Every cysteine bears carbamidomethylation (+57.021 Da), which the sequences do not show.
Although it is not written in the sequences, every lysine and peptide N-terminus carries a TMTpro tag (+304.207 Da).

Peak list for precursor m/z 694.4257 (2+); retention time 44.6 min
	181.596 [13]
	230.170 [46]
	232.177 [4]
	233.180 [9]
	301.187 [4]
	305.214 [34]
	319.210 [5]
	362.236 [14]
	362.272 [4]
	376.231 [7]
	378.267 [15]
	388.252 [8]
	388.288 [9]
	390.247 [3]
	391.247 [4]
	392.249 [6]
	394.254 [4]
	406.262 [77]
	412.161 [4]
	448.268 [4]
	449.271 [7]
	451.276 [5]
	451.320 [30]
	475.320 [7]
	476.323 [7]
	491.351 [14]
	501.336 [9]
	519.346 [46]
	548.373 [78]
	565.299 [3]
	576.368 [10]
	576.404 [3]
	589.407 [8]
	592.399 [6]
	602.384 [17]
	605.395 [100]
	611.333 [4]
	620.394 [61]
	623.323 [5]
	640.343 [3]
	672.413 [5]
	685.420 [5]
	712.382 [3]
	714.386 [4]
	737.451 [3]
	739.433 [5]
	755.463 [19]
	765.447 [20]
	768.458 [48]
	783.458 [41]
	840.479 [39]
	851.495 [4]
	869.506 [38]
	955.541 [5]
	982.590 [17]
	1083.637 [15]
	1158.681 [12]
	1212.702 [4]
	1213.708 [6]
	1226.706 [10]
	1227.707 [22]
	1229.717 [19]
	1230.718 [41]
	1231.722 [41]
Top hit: TITYGPK
Confidence: 99%
PTMs: only the fixed ones
Monoisotopic mass: 1386.8368 Da
Precursor error: +0.0 ppm
Intensity explained: 64%
Bonds covered: 6 of 6
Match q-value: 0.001
Peptide ends: one end was not made by the enzyme
Stretches of unproven order: none
Marked peaks:
ion	m/z
y1	451.320
y2	548.373
y3	605.395
y4	768.458
y5	869.506
y6	982.590
b1	406.262
b2	519.346
b3	620.394
b4	783.458
b5	840.479
y5-H2O	851.495
b2-H2O	501.336
b3-H2O	602.384
b4-H2O	765.447
a1	378.267
a2	491.351
a3	592.399
a4	755.463
precursor-H2O++	685.420
intact tag	305.214

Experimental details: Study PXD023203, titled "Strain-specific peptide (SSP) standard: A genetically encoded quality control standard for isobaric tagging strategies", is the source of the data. The sample was sourced from Mus musculus. Recorded for this sample: material: liver; mixed channels: liver from 8 mouse strains (129S1/SvImJ, A/J, C57BL/6J, CAST/EiJ, NOD/ShiLtJ, NZO/HlLtJ, PWK/PhJ, WSB/EiJ). The proteins underwent trypsin digestion. The peptide ions were fragmented by HCD; the mass spectrometer was Orbitrap Eclipse.